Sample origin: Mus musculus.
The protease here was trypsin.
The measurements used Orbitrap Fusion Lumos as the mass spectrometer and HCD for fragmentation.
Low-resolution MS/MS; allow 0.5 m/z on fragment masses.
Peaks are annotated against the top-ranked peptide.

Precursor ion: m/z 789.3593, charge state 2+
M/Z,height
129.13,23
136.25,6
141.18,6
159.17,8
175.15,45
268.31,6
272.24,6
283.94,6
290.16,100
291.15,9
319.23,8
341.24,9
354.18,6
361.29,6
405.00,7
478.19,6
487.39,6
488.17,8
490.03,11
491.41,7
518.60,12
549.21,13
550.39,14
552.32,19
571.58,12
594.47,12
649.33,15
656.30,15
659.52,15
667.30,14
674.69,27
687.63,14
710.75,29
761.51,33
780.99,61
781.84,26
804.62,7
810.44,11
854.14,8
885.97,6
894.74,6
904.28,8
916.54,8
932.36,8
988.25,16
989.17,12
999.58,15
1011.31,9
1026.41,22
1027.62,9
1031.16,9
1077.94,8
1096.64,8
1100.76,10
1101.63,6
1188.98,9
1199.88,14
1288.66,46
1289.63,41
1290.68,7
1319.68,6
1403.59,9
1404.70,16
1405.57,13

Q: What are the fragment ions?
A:
mz,ion
175.15,y1
272.24,y2-H2O
290.16,y2
552.32,y4
649.33,y5-H2O
667.30,y5
687.63,y11²⁺
1026.41,b9
1288.66,b11
1289.63,b11+i
1403.59,b12

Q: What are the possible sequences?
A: GFGQEVHRDFDDR (secure)